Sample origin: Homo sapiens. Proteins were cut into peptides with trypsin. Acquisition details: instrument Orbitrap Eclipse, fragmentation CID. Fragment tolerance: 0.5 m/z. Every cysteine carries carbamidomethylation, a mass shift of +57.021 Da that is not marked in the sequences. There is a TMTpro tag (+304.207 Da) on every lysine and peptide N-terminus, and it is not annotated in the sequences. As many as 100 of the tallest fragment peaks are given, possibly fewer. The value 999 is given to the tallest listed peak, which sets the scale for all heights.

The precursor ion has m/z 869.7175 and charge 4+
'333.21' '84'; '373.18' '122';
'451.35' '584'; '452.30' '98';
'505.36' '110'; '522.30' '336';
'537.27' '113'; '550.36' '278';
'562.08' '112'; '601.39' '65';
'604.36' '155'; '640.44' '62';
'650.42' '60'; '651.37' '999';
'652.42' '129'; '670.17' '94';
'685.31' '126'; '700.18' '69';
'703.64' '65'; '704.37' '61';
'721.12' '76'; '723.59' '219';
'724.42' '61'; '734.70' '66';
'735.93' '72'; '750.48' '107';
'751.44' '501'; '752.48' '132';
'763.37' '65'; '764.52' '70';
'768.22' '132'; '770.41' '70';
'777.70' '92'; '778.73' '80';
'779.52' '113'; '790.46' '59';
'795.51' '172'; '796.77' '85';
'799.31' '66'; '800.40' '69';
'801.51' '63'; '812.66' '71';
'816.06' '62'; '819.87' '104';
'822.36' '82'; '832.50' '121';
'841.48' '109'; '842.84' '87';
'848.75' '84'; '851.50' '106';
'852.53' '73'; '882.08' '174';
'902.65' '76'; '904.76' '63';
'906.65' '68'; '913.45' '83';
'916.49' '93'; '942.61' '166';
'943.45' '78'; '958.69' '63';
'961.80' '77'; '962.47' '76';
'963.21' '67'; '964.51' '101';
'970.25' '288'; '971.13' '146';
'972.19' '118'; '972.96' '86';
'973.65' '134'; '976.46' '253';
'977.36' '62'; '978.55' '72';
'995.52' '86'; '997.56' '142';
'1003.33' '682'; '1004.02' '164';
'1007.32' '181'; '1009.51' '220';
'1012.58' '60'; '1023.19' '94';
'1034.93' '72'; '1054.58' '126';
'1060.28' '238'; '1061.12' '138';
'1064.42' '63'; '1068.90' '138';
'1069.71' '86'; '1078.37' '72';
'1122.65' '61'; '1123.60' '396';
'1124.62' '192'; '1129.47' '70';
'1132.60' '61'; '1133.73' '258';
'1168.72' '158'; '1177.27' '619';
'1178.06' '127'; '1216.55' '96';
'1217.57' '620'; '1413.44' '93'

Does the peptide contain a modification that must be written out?
The answer is no.

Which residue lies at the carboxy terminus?
K, that is, lysine.

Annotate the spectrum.
451.35 -> y(1) | 550.36 -> y(2) | 651.37 -> y(3) | 764.52 -> y(4) | 1007.32 -> y(15) 2+ | 1177.27 -> y(19) 2+ | 505.36 -> b(2) | 604.36 -> b(3) | 751.44 -> b(4) | 995.52 -> b(6) | 1123.60 -> b(7) | 832.50 -> b(13) 2+ | 882.08 -> b(14) 2+ | 1413.44 -> b(23) 2+ | 1060.28 -> b(17)-H2O 2+ | 1133.73 -> b(18)-H2O 2+ | 452.30 -> y(1) isotope | 652.42 -> y(3) isotope | 752.48 -> b(4) isotope | 1124.62 -> b(7) isotope

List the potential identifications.
EAVFPFQPGSVAEVCITFDQANLTVK (high)

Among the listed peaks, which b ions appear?
b2, b3, b4, b6, b7, b13, b14 and b23.